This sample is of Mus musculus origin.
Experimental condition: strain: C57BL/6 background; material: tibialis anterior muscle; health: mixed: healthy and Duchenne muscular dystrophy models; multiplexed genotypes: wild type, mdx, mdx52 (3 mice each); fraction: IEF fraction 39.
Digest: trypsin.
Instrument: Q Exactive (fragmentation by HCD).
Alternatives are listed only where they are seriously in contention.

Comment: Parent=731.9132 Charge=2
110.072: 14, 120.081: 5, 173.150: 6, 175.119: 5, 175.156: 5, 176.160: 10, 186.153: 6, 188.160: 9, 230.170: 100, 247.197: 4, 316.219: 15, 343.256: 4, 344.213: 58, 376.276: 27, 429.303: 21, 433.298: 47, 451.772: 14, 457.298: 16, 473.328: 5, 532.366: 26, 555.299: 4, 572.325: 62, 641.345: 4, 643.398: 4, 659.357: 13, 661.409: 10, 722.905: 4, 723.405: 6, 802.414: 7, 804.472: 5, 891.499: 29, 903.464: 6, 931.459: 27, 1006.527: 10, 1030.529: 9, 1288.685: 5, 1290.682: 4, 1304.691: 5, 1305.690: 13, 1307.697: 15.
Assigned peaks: 376.276 [y1 +K[TMT6plex]]; 433.298 [y2 +G]; 532.366 [y3 +V]; 661.409 [y4 +E]; 804.472 [y5 +E[Methyl]]; 891.499 [y6 +S]; 1006.527 [y7 +D]; 344.213 [b1 +[TMT6plex]-N]; 457.298 [b2 +I]; 572.325 [b3 +D]; 659.357 [b4 +S]; 802.414 [b5 +E[Methyl]]; 931.459 [b6 +E]; 1030.529 [b7 +V]; 643.398 [y4-H2O]; 555.299 [b3-NH3]; 641.345 [b4-H2O]; 316.219 [a1]; 429.303 [a2]; 903.464 [a6]; 722.905 [precursor-H2O^2+]; 723.405 [precursor-NH3^2+]; 230.170 [cleaved tag]
Candidates, best first:
1. [TMT6plex]-NIDSE[Methyl]EVGK[TMT6plex]	probable
Share of listed intensity explained: 80% | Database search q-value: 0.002 | Protein: Collagen alpha-3(VI) chain (Col6a3, E9PWQ3) | Protein's organism: Mus musculus | Observed mass: 1461.812 Da | Residues the ladder does not order: none